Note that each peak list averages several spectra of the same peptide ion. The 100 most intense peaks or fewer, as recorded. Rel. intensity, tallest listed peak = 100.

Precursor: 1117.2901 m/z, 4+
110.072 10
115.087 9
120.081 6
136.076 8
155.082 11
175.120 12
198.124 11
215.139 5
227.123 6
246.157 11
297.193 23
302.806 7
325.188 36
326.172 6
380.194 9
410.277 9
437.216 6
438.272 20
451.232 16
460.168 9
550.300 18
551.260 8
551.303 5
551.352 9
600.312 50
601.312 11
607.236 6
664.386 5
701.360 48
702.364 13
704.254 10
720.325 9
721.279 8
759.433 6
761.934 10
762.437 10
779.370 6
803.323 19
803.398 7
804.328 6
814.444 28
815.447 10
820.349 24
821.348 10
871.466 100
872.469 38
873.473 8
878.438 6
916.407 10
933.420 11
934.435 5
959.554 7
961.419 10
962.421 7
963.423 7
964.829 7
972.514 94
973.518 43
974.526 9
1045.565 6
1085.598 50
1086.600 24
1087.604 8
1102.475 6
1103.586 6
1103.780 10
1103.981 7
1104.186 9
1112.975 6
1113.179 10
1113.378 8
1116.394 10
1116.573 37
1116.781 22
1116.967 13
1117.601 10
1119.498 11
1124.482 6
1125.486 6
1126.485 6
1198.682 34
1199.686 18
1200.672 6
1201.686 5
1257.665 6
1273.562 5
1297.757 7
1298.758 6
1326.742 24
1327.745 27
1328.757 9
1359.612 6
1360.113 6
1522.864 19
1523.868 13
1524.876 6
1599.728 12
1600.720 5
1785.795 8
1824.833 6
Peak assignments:
ion	m/z
y1	175.120
y2	246.157
y5	600.312
y6	701.360
y7	814.444
y8	871.466
y9	972.514
y10	1085.598
y11	1198.682
y12	1297.757
y15	1522.864
y15^2	761.934
b4	460.168
b5	607.236
b6-18	704.254
b7-18	803.323
b8-18	916.407
b10-18	1102.475
internal PG	155.082
internal IT	215.139
internal KPA	297.193
internal PGAV	325.188
internal PEV	326.172
internal PGAVL	438.272
internal PGAVLI	551.352
F immonium	120.081
Y immonium	136.076
y5 M+1	601.312
y6 M+1	702.364
y15^2 M+1	762.437
b7-18 M+1	804.328
y7 M+1	815.447
y8 M+1	872.469
y8 M+2	873.473
y9 M+1	973.518
y9 M+2	974.526
y10 M+1	1086.600
y10 M+2	1087.604
y11 M+1	1199.686
y11 M+2	1200.672
y11 M+3	1201.686
y12 M+1	1298.758
y15 M+1	1523.868
y15 M+2	1524.876
ID: TDNEFN[+0.9840]VIGEPEVFYC[+57.0215]KPADDYLPQ[+0.9840]PGAVLITGITPQEAR
Estimated confidence: fairly confident
Lower-ranked matches: n/a
Modified residues: deamidation on N6, carbamidomethylation on C16 and deamidation on Q25 | Theoretical neutral mass: 4465.1312 Da

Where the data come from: The biological material was derived from Escherichia coli. Tandem mass spectra were obtained by HCD.